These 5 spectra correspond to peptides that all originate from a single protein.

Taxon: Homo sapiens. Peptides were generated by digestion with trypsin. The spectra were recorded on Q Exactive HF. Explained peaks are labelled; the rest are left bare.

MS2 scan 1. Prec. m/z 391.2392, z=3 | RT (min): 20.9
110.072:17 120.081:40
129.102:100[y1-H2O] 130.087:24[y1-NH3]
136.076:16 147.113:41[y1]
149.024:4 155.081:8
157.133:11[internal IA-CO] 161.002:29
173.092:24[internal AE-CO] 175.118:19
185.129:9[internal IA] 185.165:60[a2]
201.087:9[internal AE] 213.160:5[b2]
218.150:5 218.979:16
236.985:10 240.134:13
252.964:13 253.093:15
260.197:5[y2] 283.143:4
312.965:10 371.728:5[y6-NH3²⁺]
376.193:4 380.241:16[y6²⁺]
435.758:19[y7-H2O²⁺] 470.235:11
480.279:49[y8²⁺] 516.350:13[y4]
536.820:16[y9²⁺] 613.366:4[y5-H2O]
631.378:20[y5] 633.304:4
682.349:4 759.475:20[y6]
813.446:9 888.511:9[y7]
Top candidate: VIAEKDKQIK [99%]

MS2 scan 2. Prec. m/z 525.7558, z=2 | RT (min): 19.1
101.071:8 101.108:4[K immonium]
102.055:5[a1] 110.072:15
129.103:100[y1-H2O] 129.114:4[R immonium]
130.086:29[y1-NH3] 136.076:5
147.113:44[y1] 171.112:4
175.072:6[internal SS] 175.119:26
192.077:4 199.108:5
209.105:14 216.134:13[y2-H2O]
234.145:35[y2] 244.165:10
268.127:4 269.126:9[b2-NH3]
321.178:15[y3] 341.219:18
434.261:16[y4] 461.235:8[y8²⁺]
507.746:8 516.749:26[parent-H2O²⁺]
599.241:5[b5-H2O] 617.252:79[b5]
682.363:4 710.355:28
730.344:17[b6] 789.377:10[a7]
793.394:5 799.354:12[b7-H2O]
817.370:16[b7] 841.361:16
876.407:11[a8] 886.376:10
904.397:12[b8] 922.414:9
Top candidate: ERESDLSSK [99%]

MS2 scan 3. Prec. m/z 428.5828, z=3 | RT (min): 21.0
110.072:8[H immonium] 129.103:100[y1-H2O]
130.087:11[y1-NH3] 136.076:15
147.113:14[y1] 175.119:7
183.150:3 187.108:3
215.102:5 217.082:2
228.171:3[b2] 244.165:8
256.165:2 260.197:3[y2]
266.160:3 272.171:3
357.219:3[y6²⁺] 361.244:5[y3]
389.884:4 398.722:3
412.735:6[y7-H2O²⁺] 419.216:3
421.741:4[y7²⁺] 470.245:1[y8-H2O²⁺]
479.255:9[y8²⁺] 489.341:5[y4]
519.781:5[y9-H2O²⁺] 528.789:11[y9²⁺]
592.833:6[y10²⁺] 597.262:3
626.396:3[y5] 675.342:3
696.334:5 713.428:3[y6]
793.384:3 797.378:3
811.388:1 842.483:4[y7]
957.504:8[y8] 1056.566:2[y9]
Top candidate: VKVDESHKTIK [99%]

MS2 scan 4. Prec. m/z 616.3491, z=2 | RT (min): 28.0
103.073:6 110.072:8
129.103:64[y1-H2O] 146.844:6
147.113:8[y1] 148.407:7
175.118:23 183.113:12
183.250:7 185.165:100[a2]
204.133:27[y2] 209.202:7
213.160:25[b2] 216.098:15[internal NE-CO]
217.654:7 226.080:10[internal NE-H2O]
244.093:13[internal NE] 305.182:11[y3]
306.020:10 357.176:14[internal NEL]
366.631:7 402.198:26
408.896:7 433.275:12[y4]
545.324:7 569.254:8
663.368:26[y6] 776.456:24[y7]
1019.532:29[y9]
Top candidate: LVNELTEKTGK [99%]

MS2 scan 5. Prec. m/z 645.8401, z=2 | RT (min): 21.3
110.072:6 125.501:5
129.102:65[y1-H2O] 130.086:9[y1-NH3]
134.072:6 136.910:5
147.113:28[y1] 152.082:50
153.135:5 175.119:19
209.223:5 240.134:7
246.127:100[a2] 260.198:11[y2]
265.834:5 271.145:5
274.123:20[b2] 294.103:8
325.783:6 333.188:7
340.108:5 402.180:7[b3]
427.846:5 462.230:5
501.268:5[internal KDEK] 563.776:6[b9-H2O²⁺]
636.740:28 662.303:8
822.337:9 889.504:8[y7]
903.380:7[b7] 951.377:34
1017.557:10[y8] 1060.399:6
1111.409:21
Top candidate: C[Carbamidomethyl]IQEKDEKLK [99%]

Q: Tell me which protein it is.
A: Kinectin (KTN1, Q86UP2).

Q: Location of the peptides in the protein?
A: LVNELTEKTGK (458-468), VIAEKDKQIK (608-617), CIQEKDEKLK (736-745), ERESDLSSK (951-959), VKVDESHKTIK (1166-1176).

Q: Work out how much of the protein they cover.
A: 51 of 1357 amino acid residues (4%).